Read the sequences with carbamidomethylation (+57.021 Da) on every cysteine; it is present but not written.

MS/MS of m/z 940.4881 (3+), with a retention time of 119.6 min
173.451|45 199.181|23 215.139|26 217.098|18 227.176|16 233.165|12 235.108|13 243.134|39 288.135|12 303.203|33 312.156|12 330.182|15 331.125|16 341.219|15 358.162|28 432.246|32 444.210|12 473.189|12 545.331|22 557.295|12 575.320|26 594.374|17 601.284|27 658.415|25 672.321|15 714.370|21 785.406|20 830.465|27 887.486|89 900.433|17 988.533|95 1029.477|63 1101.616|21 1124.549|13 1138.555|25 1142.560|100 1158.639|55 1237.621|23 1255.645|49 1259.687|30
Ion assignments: 303.203 is y3, 432.246 is y4, 545.331 is y5, 658.415 is y6, 830.465 is y8, 887.486 is y9, 988.533 is y10, 1101.616 is y11, 1158.639 is y12, 1259.687 is y13, 243.134 is b2, 358.162 is b3, 785.406 is b7, 900.433 is b8, 1029.477 is b9, 1142.560 is b10, 1255.645 is b11, 1124.549 is b10-H2O, 215.139 is a2, 199.181 is internal II-CO, 217.098 is internal FS-H2O, 227.176 is internal II, 235.108 is internal FS, 331.125 is internal TGGD, 473.189 is internal DDEI
Best match: LEDLAKDDEIIFSATGITGGDLLEGVK
Certainty: confident
Alternative assignments: nothing close
Mods: none | Chemical formula: C124H203N29O45 | Calculated monoisotopic mass: 2818.4488 Da | Error: -2.2 ppm | Bonds covered: 17 of 26 | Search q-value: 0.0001 | Observed mass: 2818.442 Da | Stretches of unproven order: L1-E2, L4-D7, F12-A14, G20-D21, G25-K27

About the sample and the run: The origin of the sample is Fusobacterium nucleatum subsp. nucleatum ATCC 23726. Sample details: strain: ATCC 23726; material: cells; genome: NZ_CP028109.1. The protease used was trypsin. These are HCD spectra acquired on Orbitrap Fusion.